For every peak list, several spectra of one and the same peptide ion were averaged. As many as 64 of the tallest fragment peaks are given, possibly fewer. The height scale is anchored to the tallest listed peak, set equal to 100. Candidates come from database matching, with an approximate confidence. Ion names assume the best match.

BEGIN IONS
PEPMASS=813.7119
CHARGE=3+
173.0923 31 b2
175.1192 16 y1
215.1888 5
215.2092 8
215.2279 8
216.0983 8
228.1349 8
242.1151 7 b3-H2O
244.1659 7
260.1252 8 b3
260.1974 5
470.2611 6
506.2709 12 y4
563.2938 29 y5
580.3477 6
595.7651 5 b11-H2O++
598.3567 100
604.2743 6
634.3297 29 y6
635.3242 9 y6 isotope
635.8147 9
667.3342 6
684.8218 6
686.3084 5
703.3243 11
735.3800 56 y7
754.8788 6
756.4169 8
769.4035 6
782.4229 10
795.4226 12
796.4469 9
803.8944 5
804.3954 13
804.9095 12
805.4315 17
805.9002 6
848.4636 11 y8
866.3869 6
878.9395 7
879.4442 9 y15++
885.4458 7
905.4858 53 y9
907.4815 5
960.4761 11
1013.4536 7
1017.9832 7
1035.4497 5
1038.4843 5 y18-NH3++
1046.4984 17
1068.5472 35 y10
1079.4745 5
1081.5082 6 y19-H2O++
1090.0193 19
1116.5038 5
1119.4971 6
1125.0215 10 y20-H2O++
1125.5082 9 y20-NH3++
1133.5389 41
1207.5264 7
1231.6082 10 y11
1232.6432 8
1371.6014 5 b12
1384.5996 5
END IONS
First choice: TASSGDYNK(ac)NQYYGITAGPAYR
Estimated probability: 99%
Mods: acetylation on K9
Matched intensity: 43%
Bonds covered: 12 of 21
Species: Escherichia coli
Order taken from the database: T1-A2, S4-Y7, N8-Q11, P19-Y21

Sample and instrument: The biological material was derived from Escherichia coli. Fragmented using HCD.